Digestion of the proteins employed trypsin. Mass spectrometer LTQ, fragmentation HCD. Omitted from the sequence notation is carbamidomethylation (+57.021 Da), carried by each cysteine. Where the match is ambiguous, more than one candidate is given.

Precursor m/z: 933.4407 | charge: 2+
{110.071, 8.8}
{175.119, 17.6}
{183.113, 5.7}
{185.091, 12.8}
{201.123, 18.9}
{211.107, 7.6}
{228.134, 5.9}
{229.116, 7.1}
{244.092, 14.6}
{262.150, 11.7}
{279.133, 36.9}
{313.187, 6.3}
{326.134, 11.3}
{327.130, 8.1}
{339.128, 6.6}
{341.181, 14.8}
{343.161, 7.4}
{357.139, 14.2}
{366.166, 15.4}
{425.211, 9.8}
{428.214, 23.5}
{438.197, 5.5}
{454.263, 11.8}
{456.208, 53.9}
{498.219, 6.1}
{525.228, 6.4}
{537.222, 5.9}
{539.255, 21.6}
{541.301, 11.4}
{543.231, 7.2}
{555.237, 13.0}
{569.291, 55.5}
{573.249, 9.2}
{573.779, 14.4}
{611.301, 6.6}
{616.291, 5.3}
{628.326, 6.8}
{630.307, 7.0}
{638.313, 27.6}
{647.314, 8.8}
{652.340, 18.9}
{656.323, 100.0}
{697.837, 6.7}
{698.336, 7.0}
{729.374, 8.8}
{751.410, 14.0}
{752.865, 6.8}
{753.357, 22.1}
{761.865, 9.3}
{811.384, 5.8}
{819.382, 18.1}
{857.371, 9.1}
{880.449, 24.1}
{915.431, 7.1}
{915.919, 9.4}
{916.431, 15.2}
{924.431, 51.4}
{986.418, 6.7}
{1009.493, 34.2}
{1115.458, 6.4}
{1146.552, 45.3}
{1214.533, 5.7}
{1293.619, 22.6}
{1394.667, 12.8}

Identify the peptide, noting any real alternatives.
EVDQTFHEEVINYSR
Confidence: 99%
Lower-ranked matches: nothing close

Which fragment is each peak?
y(1) 175.12, y(2) 262.15, y(3) 425.21, y(4) 539.26, y(5) 652.34, y(6) 751.41, y(7) 880.45, y(8) 1009.49, y(9) 1146.55, y(9)²⁺ 573.78, y(10) 1293.62, y(10)²⁺ 647.31, y(11) 1394.67, y(11)²⁺ 697.84, y(12)²⁺ 761.87, y(13)²⁺ 819.38, b(2) 229.12, b(5) 573.25, b(7) 857.37, b(8) 986.42, b(9) 1115.46, b(10) 1214.53, y(10)-H2O²⁺ 638.31, y(12)-H2O²⁺ 752.87, y(12)-NH3²⁺ 753.36, b(2)-H2O 211.11, b(3)-H2O 326.13, b(5)-H2O 555.24, a(2) 201.12, precursor-H2O²⁺ 924.43, IN internal 228.13, DQ internal 244.09, VDQ internal 343.16, H immonium 110.07, y(11)²⁺ isotope 698.34

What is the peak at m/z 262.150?
The peak at m/z 262.150 belongs to y(2), i.e. the last 2 residues (SR), charge 1+.